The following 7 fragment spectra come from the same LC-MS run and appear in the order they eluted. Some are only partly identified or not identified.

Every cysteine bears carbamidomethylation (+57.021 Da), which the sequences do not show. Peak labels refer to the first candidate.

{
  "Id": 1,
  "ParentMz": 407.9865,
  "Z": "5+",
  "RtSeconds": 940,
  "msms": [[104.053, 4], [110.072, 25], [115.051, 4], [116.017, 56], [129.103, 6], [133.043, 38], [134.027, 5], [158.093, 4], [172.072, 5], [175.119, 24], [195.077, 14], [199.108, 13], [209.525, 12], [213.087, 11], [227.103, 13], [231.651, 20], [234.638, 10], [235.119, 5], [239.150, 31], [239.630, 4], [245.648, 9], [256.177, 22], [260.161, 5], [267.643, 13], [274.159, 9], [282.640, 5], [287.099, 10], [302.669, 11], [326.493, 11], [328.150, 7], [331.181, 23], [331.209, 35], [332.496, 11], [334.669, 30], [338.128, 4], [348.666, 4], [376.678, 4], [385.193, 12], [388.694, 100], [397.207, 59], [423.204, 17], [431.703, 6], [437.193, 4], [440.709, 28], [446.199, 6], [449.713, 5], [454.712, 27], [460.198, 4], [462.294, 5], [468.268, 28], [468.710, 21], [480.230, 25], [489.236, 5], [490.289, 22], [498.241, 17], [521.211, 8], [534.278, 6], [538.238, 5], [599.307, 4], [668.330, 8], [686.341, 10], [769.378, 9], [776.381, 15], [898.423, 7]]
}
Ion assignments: none
Assignment: none found

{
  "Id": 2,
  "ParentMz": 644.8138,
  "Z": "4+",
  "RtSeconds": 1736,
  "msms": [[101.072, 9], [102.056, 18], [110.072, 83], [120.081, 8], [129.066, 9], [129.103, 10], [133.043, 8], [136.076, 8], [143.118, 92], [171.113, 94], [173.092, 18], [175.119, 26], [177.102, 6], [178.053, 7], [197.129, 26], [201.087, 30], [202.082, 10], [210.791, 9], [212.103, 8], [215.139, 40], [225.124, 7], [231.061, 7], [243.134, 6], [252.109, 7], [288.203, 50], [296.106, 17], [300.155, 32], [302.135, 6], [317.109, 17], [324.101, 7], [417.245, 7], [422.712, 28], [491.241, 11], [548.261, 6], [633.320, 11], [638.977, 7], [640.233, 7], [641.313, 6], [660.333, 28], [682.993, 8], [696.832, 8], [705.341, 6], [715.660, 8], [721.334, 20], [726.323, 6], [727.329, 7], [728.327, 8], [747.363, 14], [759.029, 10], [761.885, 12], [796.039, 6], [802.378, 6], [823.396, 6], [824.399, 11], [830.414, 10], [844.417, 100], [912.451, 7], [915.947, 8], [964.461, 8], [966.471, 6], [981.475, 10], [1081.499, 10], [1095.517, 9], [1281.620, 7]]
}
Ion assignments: 844.417 is y7, 171.113 is b2, 143.118 is a2, 110.072 is immonium H, 288.203 is y2, 215.139 is internal EI-CO, 300.155 is b3, 201.087 is internal AE, 422.712 is y7 2+, 175.119 is y1, 721.334 is y19 3+, 102.056 is immonium E, 173.092 is internal AE-CO, 747.363 is y6, 761.885 is y13 2+, 633.320 is y5, 491.241 is y8 2+, 830.414 is y14 2+, 1081.499 is y19 2+, 759.029 is y20 3+, 981.475 is y8, 202.082 is internal NS, 1095.517 is y9, 101.072 is immonium Q, 696.832 is y12-NH3 2+, 682.993 is y18 3+, 915.947 is y16 2+, 212.103 is internal PN, 225.124 is internal EI-H2O, 1281.620 is y11, 252.109 is internal NH, 417.245 is y3, 231.061 is internal DD, 966.471 is y17 2+, 641.313 is y11 2+, 548.261 is y9 2+, 705.341 is y12 2+, 243.134 is internal EI
Assignment: VAEIDDTGNHLQSVNHPNSEEIR at M+2 [0.99]

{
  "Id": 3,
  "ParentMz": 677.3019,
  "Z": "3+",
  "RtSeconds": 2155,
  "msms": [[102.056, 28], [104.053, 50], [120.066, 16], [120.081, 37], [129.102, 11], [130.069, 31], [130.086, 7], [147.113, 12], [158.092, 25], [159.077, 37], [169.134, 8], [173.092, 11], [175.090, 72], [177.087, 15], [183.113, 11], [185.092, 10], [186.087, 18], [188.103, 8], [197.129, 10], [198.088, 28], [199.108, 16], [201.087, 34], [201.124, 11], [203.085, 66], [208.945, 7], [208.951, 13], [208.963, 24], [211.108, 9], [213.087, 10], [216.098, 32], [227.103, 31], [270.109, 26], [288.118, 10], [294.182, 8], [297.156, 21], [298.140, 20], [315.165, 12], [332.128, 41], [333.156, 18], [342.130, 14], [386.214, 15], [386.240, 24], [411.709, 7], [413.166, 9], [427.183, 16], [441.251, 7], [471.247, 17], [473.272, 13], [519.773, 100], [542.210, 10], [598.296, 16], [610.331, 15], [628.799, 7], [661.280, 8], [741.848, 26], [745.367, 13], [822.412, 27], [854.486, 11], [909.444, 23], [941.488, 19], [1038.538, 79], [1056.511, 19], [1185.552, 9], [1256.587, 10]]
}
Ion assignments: 175.090 is a2, 203.085 is b2, 104.053 is immonium M, 332.128 is b3, 120.081 is immonium F, 102.056 is immonium E, 822.412 is y8, 741.848 is y14 2+, 386.240 is y4, 909.444 is y9, 297.156 is y6-NH3 2+, 298.140 is internal PEA, 1056.511 is y10, 427.183 is internal PEAE, 610.331 is y6, 342.130 is internal DPE, 473.272 is y5, 147.113 is y1, 201.124 is y2-NH3, 129.102 is y1-H2O, 1256.587 is y12, 1185.552 is y11, 413.166 is internal DPEA, 661.280 is internal PEAEFS, 411.709 is y8 2+, 130.086 is y1-NH3, 628.799 is y12 2+
Assignment: MAEVDPEAEFSPDHSPAAK at M+2 [0.90]

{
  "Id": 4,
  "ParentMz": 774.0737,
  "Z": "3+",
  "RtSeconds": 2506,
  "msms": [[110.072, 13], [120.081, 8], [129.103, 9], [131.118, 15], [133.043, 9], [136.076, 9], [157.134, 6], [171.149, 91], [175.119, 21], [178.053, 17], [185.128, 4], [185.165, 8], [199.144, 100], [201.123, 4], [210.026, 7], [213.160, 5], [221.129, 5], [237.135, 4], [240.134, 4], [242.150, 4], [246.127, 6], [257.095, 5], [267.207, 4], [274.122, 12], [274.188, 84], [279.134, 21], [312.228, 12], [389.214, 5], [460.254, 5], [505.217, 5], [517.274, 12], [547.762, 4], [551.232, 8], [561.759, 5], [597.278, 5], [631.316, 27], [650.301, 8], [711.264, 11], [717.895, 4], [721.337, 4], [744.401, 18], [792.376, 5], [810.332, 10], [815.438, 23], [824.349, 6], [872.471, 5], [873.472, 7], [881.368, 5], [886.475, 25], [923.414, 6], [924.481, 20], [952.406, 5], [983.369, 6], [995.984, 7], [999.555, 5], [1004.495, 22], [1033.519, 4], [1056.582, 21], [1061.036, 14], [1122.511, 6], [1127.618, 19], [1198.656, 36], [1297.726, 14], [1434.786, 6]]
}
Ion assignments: 199.144 is b2, 171.149 is a2, 274.188 is y2, 1198.656 is y13, 631.316 is y6, 886.475 is y9, 815.438 is y8, 1004.495 is y22 2+, 175.119 is y1, 1056.582 is y11, 924.481 is y21 2+, 1127.618 is y12, 744.401 is y7, 1061.036 is y23 2+, 1297.726 is y14, 110.072 is immonium H, 274.122 is internal IC, 517.274 is y5, 312.228 is b3, 133.043 is immonium C(cam), 185.165 is internal VI-CO, 995.984 is y22-NH3 2+, 1434.786 is y15, 246.127 is internal IC-CO, 157.134 is internal LA-CO, 389.214 is y3, 999.555 is y10, 213.160 is internal VI, 460.254 is y4, 717.895 is y15 2+, 185.128 is internal LA, 237.135 is internal HV, 242.150 is internal VAA
Assignment: VVICGGGNGAHVAAGLAALNGADVR at M+1 [0.99]

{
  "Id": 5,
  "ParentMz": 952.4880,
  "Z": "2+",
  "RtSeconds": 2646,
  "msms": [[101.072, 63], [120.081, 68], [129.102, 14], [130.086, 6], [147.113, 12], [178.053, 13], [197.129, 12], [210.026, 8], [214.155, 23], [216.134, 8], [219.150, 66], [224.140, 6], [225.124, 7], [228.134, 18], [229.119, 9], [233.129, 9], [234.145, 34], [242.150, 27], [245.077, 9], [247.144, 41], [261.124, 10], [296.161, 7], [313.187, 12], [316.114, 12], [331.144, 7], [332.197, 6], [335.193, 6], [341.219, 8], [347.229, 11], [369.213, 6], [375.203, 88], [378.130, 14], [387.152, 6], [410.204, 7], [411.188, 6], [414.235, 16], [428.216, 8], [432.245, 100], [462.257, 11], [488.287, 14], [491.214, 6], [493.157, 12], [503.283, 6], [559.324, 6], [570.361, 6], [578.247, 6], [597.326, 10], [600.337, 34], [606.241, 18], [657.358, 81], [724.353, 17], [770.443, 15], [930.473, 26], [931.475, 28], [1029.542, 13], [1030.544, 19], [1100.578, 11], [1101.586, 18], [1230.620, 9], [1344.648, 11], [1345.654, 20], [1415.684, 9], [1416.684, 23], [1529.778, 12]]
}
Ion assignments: 432.245 is y4, 375.203 is b3, 657.358 is y7, 120.081 is immonium F, 219.150 is a2, 101.072 is immonium Q, 247.144 is b2, 234.145 is y2, 600.337 is y6, 931.475 is y9 isotope, 242.150 is internal QL, 930.473 is y9, 214.155 is internal QL-CO, 1416.684 is y14 isotope, 1345.654 is y13 isotope, 1030.544 is y10 isotope, 1101.586 is y11 isotope, 228.134 is internal VQ, 414.235 is y4-H2O, 770.443 is y8, 129.102 is y1-H2O, 488.287 is b4, 1029.542 is y10, 313.187 is internal QLA, 147.113 is y1, 316.114 is internal ADE, 1100.578 is y11, 1344.648 is y13, 1415.684 is y14, 245.077 is internal DE, 428.216 is internal QLAD, 216.134 is y2-H2O, 341.219 is internal VQL, 331.144 is internal AVC, 335.193 is y3, 559.324 is b5, 503.283 is y5, 130.086 is y1-NH3, 387.152 is internal ADEA
Assignment: FVQLADEAVCIGPAPTSK at M+1 [0.99]

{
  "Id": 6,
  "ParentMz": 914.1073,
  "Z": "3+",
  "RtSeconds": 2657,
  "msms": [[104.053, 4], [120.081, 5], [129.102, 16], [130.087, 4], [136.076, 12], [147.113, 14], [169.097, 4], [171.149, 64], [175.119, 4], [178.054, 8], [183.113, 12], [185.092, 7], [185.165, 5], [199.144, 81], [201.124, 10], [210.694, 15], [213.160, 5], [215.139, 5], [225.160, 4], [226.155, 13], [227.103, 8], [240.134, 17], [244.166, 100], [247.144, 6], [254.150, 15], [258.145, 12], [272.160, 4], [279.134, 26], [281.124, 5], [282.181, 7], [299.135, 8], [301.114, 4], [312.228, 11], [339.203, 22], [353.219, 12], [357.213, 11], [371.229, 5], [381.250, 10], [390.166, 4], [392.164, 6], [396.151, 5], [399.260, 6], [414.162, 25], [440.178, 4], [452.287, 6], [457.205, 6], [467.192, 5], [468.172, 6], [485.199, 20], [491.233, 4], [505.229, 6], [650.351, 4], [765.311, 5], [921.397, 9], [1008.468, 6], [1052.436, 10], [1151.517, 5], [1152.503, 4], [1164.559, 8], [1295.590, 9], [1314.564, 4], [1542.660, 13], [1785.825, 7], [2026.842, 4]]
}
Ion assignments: 244.166 is y2, 199.144 is b2, 171.149 is a2, 414.162 is internal PSND, 485.199 is internal PSNDA, 129.102 is y1-H2O, 254.150 is internal ISA-H2O, 147.113 is y1, 226.155 is y2-H2O, 136.076 is immonium Y, 183.113 is internal IS-H2O, 312.228 is b3, 381.250 is b4-H2O, 201.124 is internal IS, 1295.590 is y11, 299.135 is internal PSN, 1164.559 is y10, 185.092 is internal PS, 1785.825 is y15, 505.229 is y4-NH3, 452.287 is b5-H2O, 399.260 is b4, 392.164 is internal PMY, 1008.468 is y8, 213.160 is internal VI, 185.165 is internal VI-CO, 371.229 is internal VISA, 281.124 is internal PSN-H2O, 272.160 is internal ISA, 491.233 is internal PMYV, 104.053 is immonium M, 130.087 is y1-NH3, 650.351 is y5, 301.114 is internal NDA, 169.097 is internal AP
Assignment: VVISAPSNDAPMYVMGVNEDKYDPK at M+1 [0.90]

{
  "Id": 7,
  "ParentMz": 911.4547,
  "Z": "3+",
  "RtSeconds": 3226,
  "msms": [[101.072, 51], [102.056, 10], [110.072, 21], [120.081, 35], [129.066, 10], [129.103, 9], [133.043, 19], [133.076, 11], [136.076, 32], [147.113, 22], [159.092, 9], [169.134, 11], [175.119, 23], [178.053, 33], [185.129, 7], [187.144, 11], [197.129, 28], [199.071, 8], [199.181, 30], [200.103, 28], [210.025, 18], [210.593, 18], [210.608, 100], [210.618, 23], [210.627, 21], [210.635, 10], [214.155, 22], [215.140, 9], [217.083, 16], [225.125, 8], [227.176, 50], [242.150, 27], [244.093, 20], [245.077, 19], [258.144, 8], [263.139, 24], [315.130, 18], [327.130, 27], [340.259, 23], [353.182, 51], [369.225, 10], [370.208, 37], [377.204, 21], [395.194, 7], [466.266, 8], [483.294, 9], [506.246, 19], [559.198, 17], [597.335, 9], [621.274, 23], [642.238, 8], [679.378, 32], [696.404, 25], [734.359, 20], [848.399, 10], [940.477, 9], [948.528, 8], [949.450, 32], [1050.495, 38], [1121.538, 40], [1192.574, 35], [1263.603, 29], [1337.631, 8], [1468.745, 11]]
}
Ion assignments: 101.072 is a1, 353.182 is b3-NH3, 1121.538 is y10, 1050.495 is y9, 370.208 is b3, 1192.574 is y11, 949.450 is y8, 679.378 is b6-NH3, 1263.603 is y12, 200.103 is internal AQ, 197.129 is internal TL-H2O, 242.150 is b2, 696.404 is b6, 621.274 is y5, 214.155 is a2, 147.113 is y1, 377.204 is y3, 734.359 is y6, 244.093 is internal QD, 506.246 is y4, 245.077 is internal DE, 315.130 is internal AQD, 217.083 is internal DT, 187.144 is internal TL-CO, 102.056 is immonium E, 848.399 is y7, 483.294 is b4, 940.477 is b8, 129.103 is y1-H2O, 597.335 is b5, 215.140 is internal TL, 225.125 is b2-NH3, 199.071 is internal DT-H2O, 466.266 is b4-NH3, 258.144 is y2-H2O, 1337.631 is b12-H2O, 185.129 is internal LA
Assignment: QLQINVDEAQDTLAAATTNLDETEK at M+1 [0.90]

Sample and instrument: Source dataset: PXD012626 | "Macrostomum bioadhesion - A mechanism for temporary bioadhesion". Material from Macrostomum lignano was analysed. The study identifies the proteins behind temporary adhesion in the flatworm Macrostomum lignano. Adhesive footprints from intact and tail-amputated worms, deglycosylated tail tissue, and lectin PNA pull-downs with blocked-lectin controls were analysed by LC-MS/MS after digestion with different proteases. Conditions of this sample: strain: DV1; material: tail tissue; extract: deglycosylated. Digestion enzyme: trypsin. The instrument was Q Exactive, and the fragmentation method was HCD.